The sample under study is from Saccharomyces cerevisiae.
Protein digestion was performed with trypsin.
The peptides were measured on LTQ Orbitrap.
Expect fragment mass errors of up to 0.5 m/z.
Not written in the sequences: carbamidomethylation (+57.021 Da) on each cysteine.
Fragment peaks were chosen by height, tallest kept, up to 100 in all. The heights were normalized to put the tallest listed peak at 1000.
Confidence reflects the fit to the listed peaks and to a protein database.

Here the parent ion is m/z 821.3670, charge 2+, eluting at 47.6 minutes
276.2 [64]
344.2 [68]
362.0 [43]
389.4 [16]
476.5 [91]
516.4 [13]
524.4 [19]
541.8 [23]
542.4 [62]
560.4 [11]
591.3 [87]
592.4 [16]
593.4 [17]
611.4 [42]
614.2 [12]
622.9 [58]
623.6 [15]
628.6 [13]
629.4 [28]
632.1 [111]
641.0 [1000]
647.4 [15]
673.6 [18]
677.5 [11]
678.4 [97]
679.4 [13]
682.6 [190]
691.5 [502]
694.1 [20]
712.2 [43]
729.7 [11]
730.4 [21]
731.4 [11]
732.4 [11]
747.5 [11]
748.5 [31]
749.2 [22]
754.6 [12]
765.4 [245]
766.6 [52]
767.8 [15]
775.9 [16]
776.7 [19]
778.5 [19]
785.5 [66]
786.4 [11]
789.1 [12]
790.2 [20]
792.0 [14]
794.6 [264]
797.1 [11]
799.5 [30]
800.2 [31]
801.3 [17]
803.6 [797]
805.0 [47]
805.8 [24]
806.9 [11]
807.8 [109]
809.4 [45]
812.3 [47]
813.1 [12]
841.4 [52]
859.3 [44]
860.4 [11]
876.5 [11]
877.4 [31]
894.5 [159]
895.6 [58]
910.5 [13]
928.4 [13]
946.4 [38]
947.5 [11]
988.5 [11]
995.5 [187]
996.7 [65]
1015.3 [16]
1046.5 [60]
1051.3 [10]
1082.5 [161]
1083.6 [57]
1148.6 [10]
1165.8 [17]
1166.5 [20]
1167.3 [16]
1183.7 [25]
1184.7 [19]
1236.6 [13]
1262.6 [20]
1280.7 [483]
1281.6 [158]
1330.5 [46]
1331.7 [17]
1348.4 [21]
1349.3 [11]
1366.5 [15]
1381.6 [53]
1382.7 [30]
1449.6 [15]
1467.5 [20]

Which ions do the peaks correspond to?
mz,ion
276.2,y2
476.5,y4
591.3,y5
678.4,y6
765.4,y7
894.5,y8
995.5,y9
1082.5,y10
541.8,y10(2+)
1183.7,y11
1280.7,y12
641.0,y12(2+)
1381.6,y13
691.5,y13(2+)
362.0,b3
632.1,y12-18(2+)
682.6,y13-18(2+)
344.2,b3-18
629.4,b6-18
730.4,b7-18
859.3,b8-18
946.4,b9-18
592.4,y5 iso1
679.4,y6 iso1
731.4,b7-18 iso1
766.6,y7 iso1
860.4,b8-18 iso1
895.6,y8 iso1
947.5,b9-18 iso1
996.7,y9 iso1
1083.6,y10 iso1
1184.7,y11 iso1
1281.6,y12 iso1
1382.7,y13 iso1

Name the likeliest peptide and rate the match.
EMTPTSTESSDSITR
Confidence: 99%